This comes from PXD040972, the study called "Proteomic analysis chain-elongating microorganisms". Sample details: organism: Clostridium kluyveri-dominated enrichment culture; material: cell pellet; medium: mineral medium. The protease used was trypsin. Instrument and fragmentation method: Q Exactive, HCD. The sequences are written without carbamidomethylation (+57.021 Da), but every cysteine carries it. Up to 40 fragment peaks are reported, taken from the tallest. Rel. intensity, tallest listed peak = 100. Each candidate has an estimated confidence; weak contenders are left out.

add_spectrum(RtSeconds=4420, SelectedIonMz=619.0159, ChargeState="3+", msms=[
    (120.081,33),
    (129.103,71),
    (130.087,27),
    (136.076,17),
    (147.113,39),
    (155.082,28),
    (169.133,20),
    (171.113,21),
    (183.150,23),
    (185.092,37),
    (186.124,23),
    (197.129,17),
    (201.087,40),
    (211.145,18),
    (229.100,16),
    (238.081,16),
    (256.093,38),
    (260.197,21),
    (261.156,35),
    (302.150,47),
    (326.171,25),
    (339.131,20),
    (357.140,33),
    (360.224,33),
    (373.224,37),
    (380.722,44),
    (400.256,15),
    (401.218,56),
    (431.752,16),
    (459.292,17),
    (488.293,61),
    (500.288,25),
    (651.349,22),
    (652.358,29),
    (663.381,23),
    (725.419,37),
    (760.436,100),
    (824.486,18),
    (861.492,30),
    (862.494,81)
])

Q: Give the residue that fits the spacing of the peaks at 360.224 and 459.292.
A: The gap comes to 99.068. The residue that fits is valine (V), residue mass 99.068.

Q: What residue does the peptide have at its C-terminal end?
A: K (lysine).

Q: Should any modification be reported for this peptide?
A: No, nothing to report.

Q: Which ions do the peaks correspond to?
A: {"y7": 760.436, "y1-H2O": 129.103, "PGFV internal": 401.218, "PGF internal": 302.150, "y7^2": 380.722, "y1": 147.113, "b7": 725.419, "y2": 261.156, "Imm-F": 120.081, "y3": 360.224, "y1-NH3": 130.087, "PGFVV internal": 500.288, "PVE internal": 326.171, "y6": 663.381, "b2": 171.113, "b8": 824.486, "y4": 459.292, "b4": 400.256}

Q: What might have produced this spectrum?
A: IGKTPVEVAEAPGFVVNK (99%)

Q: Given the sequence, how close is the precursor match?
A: The computed m/z is 619.0156; the error is therefore +0.4 ppm.

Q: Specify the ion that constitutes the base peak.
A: The ion at m/z 760.436 is y7, corresponding to the last 7 residues (PGFVVNK), charge 1+.